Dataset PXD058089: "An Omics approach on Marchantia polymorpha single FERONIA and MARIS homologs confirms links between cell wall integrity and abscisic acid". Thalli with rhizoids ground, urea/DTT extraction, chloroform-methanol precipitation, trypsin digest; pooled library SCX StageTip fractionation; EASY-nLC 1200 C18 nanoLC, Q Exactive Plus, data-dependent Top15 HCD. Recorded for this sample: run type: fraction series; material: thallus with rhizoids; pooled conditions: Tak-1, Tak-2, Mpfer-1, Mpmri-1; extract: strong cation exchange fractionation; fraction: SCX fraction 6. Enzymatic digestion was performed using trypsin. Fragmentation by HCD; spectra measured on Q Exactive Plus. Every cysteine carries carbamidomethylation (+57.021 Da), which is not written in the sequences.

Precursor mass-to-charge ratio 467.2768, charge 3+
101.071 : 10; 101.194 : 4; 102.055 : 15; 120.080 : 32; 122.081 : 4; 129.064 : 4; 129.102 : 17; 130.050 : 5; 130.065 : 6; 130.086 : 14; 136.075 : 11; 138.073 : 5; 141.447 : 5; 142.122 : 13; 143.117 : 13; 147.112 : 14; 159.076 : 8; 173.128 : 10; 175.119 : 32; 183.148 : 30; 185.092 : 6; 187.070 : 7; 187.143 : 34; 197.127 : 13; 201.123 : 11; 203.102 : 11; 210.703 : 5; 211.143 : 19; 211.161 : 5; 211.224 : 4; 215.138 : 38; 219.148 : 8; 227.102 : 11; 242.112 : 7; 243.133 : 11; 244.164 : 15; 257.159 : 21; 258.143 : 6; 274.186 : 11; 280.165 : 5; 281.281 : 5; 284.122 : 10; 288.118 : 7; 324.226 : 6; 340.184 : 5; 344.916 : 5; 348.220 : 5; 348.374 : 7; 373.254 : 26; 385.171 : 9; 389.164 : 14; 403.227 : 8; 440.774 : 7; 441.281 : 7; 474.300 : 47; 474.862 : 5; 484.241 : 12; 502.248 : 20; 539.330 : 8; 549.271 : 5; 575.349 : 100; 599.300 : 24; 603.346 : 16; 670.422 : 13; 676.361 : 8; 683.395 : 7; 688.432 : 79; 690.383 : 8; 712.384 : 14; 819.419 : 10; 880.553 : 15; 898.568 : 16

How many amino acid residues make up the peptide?
Length: 13 residues.

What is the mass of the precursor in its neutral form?
Neutral mass: 1398.809 Da; formula: (m/z − 1.00728) × 3.

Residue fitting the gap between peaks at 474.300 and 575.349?
The separation is 101.049, consistent with threonine (T) at residue mass 101.048.

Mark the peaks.
575.349 (y5+) | 688.432 (y6+) | 474.300 (y4+) | 215.138 (b2+) | 187.143 (a2+) | 175.119 (y1+) | 183.148 (internal-PI-CO) | 373.254 (y3+) | 599.300 (b6+) | 257.159 (y2-NH3+) | 502.248 (b5+) | 211.143 (internal-PI) | 898.568 (y8+) | 880.553 (y8-H2O+) | 102.055 (imm. E) | 712.384 (b7+) | 389.164 (internal-TTGE) | 197.127 (b2-H2O+) | 670.422 (y6-H2O+) | 484.241 (b5-H2O+) | 201.123 (internal-TV) | 274.186 (y2+) | 227.102 (internal-EP) | 203.102 (internal-TT) | 284.122 (internal-GEP) | 173.128 (internal-TV-CO) | 385.171 (internal-TGEP) | 159.076 (internal-TG) | 288.118 (internal-TGE) | 187.070 (internal-GE) | 324.226 (internal-PIL) | 185.092 (internal-TT-H2O) | 340.184 (internal-EPI)

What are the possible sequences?
ITTGEPILTTVVR - confident

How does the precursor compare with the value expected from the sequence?
+0.2 ppm, based on a calculated m/z of 467.2767.

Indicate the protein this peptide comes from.
RRM domain-containing protein (AXG93_2334s1040, A0A176W5K4), residues 533 to 545; number of other genes with the same peptide: 1.

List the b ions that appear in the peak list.
b2, b5, b6 and b7.